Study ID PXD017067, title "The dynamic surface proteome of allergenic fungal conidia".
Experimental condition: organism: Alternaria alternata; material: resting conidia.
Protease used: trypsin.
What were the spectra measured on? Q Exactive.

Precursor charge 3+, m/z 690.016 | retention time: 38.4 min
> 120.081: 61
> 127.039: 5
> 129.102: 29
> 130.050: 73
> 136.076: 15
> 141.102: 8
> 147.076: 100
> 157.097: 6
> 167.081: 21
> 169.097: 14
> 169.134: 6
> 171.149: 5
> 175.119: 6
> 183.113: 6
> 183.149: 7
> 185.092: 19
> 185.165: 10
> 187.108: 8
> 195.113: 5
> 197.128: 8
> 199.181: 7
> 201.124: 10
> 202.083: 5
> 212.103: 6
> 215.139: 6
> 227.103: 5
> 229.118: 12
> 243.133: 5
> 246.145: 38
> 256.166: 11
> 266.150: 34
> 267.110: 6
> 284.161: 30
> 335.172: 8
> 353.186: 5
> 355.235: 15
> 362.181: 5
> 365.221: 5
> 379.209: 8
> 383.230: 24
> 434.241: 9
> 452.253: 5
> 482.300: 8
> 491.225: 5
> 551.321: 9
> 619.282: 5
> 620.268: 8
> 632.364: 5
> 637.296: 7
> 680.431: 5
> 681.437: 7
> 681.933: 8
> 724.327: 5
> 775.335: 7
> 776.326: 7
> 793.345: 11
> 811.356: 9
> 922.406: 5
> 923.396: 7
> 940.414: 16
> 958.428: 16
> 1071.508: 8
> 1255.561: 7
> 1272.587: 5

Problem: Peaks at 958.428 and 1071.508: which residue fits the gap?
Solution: Taking the difference yields 113.080, in agreement with leucine or isoleucine (L/I), residue mass 113.084.

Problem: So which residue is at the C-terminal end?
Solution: Glutamine, symbol Q.

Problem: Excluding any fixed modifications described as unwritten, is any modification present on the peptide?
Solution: No.

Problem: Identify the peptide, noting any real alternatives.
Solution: QLHEESSFISNPAPSVVVQ, probability 99%

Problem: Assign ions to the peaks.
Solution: imm. F at 120.081, y1-NH3 at 130.050, PA-CO internal at 141.102, y1 at 147.076, PS-CO internal at 157.097, PS-H2O internal at 167.081, PA internal at 169.097, IS-H2O internal at 183.113, PS internal at 185.092, SV internal at 187.108, IS internal at 201.124, SN internal at 202.083, NP internal at 212.103, y2-NH3 at 229.118, y2 at 246.145, PAP internal at 266.150, HE internal at 267.110, PSV internal at 284.161, b3-NH3 at 362.181, b3 at 379.209, PSVV internal at 383.230, PAPSV internal at 452.253, PSVVV internal at 482.300, b4-NH3 at 491.225, PAPSVV internal at 551.321, b5-H2O at 619.282, b5-NH3 at 620.268, b5 at 637.296, b6 at 724.327, b7-H2O at 793.345, b7 at 811.356, b8-H2O at 940.414, b8 at 958.428, b9 at 1071.508, b11-NH3 at 1255.561, b11 at 1272.587

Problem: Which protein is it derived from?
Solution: Translation initiation factor 5A-like N-terminal domain-containing protein (AA0117_g4988, A0A4Q4NIL3, Alternaria alternata), residues 562 to 580 (shared; other genes: 1).

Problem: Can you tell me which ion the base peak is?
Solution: The ion observed at m/z 147.076 is y1. It represents the last residue (Q), charge 1+.